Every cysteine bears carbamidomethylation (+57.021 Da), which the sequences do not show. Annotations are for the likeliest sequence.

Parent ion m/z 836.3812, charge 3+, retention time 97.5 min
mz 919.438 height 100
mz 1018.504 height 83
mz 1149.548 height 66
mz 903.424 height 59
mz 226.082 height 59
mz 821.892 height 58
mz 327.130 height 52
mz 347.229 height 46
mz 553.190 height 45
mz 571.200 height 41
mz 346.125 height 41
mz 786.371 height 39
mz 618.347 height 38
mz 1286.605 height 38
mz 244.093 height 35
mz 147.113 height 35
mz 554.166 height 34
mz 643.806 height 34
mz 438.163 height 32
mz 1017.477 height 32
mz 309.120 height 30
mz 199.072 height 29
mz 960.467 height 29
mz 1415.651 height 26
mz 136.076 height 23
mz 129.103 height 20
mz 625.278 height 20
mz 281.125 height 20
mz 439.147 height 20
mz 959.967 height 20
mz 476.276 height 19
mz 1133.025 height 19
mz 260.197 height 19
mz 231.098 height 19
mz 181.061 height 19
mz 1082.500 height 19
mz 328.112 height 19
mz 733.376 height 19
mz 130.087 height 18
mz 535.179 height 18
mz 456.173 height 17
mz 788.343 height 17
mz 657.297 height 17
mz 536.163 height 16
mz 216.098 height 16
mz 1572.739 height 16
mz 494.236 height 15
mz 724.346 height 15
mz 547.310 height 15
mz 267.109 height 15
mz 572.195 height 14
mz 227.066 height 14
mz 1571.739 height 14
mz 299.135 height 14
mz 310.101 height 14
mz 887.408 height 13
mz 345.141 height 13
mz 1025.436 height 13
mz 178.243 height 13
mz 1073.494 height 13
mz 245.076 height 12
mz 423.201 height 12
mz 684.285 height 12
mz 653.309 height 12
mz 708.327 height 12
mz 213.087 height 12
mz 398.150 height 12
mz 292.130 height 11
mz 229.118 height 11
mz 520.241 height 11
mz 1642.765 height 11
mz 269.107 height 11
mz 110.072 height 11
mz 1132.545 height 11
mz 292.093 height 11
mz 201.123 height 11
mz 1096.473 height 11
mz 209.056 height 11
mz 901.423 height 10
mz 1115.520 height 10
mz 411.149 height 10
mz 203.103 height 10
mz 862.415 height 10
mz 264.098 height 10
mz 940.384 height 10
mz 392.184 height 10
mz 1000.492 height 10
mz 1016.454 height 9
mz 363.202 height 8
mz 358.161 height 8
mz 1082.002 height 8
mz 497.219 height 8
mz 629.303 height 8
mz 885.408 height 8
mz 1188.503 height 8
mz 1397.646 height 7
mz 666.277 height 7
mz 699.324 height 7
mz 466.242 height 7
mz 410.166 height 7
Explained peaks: 147.113 (y1), 260.197 (y2), 347.229 (y3), 476.276 (y4), 547.310 (y5), 618.347 (y6), 733.376 (y7), 862.415 (y8), 919.438 (y9), 1018.504 (y10), 1149.548 (y11), 1286.605 (y12), 643.806 (y12(2+)), 1415.651 (y13), 708.327 (y13(2+)), 1571.739 (y15), 786.371 (y15(2+)), 1642.765 (y16), 821.892 (y16(2+)), 903.424 (y17(2+)), 959.967 (y18(2+)), 1017.477 (y19(2+)), 1082.002 (y20(2+)), 244.093 (b2), 345.141 (b3), 129.103 (y1-H2O), 130.087 (y1-NH3), 423.201 (y8-NH3(2+)), 901.423 (y9-H2O), 1000.492 (y10-H2O), 1397.646 (y13-H2O), 699.324 (y13-H2O(2+)), 1073.494 (y20-NH3(2+)), 226.082 (b2-H2O), 227.066 (b2-NH3), 327.130 (b3-H2O), 328.112 (b3-NH3), 456.173 (b4-H2O), 571.200 (b5-H2O), 684.285 (b6-H2O), 216.098 (a2), 201.123 (int SI), 203.103 (int TE-CO), 213.087 (int TE-H2O), 229.118 (int DL), 231.098 (int TE), 245.076 (int ED), 267.109 (int EH), 269.107 (int HM), 292.130 (int YAG), 346.125 (int TED), 358.161 (int EDL), 392.184 (int DLY), 398.150 (int EHM), 497.219 (int VEHM), 110.072 (H immonium), 136.076 (Y immonium), 960.467 (y18(2+) 13C), 1082.500 (y20(2+) 13C), 1572.739 (y15 13C)
Suggested sequence: ENTEDLYAGVEHMVGEDAAESIK
ID confidence: 99%
Modifications: none
Theoretical neutral mass: 2506.1170 Da
Mass error: +1.9 ppm
Share of listed intensity explained: 70%
Cleavages seen: 20 of 22
Precursor neutral mass: 2506.122 Da
Stretches of unproven order: E1-N2, G9-V10

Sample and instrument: Sample from Moorella thermoacetica ATCC 39073. Enzyme used for proteolysis: trypsin. Fragment spectra were generated by HCD and measured on Orbitrap Fusion Lumos.